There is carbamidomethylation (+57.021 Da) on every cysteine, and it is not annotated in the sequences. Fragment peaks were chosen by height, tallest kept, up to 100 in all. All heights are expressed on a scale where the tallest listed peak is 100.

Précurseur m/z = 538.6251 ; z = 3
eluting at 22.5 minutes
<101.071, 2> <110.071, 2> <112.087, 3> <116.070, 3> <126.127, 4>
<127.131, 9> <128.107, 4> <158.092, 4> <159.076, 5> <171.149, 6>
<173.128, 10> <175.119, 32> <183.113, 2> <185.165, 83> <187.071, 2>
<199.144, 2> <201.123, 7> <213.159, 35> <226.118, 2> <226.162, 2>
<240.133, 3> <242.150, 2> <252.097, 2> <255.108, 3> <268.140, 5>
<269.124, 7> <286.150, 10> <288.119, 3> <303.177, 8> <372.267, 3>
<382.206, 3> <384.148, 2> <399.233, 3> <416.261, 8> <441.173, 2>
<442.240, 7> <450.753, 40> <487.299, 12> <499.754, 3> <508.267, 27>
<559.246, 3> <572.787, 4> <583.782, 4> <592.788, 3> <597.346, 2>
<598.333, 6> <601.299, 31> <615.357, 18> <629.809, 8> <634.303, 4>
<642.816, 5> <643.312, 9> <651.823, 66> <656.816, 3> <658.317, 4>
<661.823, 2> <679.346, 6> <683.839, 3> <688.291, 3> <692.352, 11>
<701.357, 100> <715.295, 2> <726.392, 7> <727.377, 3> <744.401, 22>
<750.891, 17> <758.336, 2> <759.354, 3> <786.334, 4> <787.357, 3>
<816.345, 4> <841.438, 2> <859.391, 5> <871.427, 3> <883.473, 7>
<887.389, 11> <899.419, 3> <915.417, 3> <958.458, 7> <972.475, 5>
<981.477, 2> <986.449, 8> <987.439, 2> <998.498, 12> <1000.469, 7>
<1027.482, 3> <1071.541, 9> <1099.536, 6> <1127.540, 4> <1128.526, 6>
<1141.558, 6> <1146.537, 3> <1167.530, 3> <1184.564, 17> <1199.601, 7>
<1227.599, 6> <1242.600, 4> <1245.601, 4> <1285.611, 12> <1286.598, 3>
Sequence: LVVTGEDREQALQR
Est. probability: 0.99
Modifications: none
Monoisotopic mass: 1612.8533 Da
Explained intensity: 74%
Backbone bonds with an ion: 13 of 13
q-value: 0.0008
Protein match: Biotin-dependent acyl-coenzyme A carboxylase alpha3 subunit (KCV87_23990, A0AA45L456)
Position in protein: 389-402
Protein's organism: Actinosynnema pretiosum
Measured neutral mass: 1612.853 Da
Annotation: 101.071 is Q immonium; 112.087 is R-NH3 immonium; 158.092 is y1-NH3; 159.076 is internal TG; 171.149 is internal VV-CO; 173.128 is internal VT-CO; 175.119 is y1; 183.113 is internal VT-H2O; 185.165 is a2; 187.071 is internal GE; 199.144 is internal VV; 201.123 is internal VT; 213.159 is b2; 242.150 is internal LQ; 286.150 is y2-NH3; 288.119 is internal TGE; 303.177 is y2; 399.233 is y3-NH3; 416.261 is y3; 442.240 is y7-NH3++; 450.753 is y7++; 487.299 is y4; 499.754 is y8-NH3++; 508.267 is y8++; 572.787 is y9++; 592.788 is y10-NH3++; 598.333 is y5-NH3; 601.299 is y10++; 615.357 is y5; 642.816 is y11-H2O++; 643.312 is y11-NH3++; 651.823 is y11++; 692.352 is y12-H2O++; 701.357 is y12++; 726.392 is y6-H2O; 727.377 is y6-NH3; 744.401 is y6; 750.891 is y13++; 883.473 is y7-NH3; 998.498 is y8-NH3; 1127.540 is y9-NH3; 1184.564 is y10-NH3; 1285.611 is y11-NH3

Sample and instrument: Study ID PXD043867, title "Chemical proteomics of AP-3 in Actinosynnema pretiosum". This sample is of Actinosynnema pretiosum origin. The study asks which proteins of the ansamitocin P-3 (AP-3) producer Actinosynnema pretiosum bind its own product. Cell lysates were photo-crosslinked with an AP-3-derived diazirine-alkyne probe (QG-YNE) or a control probe lacking AP-3 (dead-YNE), enriched on streptavidin, and compared by TMT 2-plex in three assays with different UV exposure times. Sample conditions: strain: ATCC 31280; material: mycelium cell lysate; genotype: wild type; extract: photoaffinity probe pull-down, streptavidin enrichment; tmt mix: dead-YNE control probe (126) and QG-YNE AP-3 probe (127). Proteins were subjected to digestion with trypsin. Peptides were fragmented with HCD and the spectra were recorded on Orbitrap Fusion Lumos.